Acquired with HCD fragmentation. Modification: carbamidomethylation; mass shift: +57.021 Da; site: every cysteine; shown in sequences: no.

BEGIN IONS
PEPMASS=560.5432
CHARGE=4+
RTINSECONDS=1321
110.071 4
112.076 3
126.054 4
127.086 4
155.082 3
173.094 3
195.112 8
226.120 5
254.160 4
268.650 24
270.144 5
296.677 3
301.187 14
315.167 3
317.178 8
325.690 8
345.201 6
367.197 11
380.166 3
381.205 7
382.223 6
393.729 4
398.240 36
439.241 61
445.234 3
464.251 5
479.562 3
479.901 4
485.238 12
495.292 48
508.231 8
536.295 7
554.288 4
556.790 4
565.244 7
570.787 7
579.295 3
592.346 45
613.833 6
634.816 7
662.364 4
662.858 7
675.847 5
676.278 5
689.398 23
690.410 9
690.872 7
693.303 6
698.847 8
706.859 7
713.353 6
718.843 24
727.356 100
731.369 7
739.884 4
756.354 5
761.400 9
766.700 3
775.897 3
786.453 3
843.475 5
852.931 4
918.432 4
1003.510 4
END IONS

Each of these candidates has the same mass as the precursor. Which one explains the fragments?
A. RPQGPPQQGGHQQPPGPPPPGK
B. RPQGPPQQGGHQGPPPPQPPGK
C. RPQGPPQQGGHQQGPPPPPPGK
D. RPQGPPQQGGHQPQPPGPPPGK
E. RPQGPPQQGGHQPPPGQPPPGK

C. Matched fragment ions of the b and y series: 21 for A, 16 for B, 27 for C, 17 for D and 17 for E.

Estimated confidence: 0.99
Annotated peaks: [(301.19, "y3"), (398.24, "y4"), (495.29, "y5"), (592.35, "y6"), (296.68, "y6²⁺"), (689.40, "y7"), (345.20, "y7²⁺"), (786.45, "y8"), (393.73, "y8²⁺"), (843.48, "y9"), (675.85, "y14²⁺"), (739.88, "y15²⁺"), (254.16, "b2"), (382.22, "b3"), (439.24, "b4"), (536.30, "b5"), (268.65, "b5²⁺"), (317.18, "b6²⁺"), (761.40, "b7"), (381.21, "b7²⁺"), (445.23, "b8²⁺"), (1003.51, "b10"), (570.79, "b11²⁺"), (634.82, "b12²⁺"), (698.85, "b13²⁺"), (727.36, "b14²⁺"), (485.24, "b14³⁺"), (731.37, "y15-NH3²⁺"), (718.84, "b14-NH3²⁺"), (127.09, "int. GP-CO"), (155.08, "int. GP"), (195.11, "int. PP"), (226.12, "int. PQ"), (380.17, "int. QGGH"), (110.07, "imm H")]